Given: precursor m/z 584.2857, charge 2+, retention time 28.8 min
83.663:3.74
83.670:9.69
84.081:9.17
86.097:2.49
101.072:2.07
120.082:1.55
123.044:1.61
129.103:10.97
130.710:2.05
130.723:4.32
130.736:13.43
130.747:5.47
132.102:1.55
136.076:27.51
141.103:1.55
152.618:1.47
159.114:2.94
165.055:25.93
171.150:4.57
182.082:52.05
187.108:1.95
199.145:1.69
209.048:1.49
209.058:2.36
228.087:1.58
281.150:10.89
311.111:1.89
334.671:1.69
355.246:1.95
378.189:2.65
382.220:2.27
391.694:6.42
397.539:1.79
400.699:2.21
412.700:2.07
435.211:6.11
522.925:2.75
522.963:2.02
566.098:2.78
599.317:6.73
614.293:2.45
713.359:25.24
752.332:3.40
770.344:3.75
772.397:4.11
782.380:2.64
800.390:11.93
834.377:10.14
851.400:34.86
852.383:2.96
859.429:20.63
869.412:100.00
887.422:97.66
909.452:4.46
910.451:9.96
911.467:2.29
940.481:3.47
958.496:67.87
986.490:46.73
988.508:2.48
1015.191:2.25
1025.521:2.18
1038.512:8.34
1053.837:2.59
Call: VVRDENSSVY
How sure: very high
Chemical formula: C49H78N14O19 | Calculated mass: 1166.5568 Da | Explained intensity: 70% | Backbone bonds with an ion: 7 of 9 | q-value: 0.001 | Protein: Tubulin--tyrosine ligase (TTL, Q8NG68) | Precursor neutral mass: 1166.557 Da | Order not fixed by the main ion series: D4-E5
Annotated peaks:
  136.076 Y immonium
  159.114 int. SV-CO
  171.150 a2
  182.082 y1
  187.108 int. SV
  199.145 b2
  281.150 y2
  355.246 b3
  391.694 b7-H2O^2
  400.699 b7^2
  435.211 b8-H2O^2
  599.317 b5
  713.359 b6
  772.397 a7
  782.380 b7-H2O
  800.390 b7
  859.429 a8
  869.412 b8-H2O
  887.422 b8
  958.496 a9
  986.490 b9

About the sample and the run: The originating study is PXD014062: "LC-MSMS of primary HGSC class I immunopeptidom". Sample: Homo sapiens. Experimental condition: material: ovarian tumor tissue; clinical group: high-grade serous ovarian carcinoma; extract: MHC class I immunoprecipitated peptides (W6/32). These are peptides measured without any protease digest. Note that the instrument was Q Exactive HF.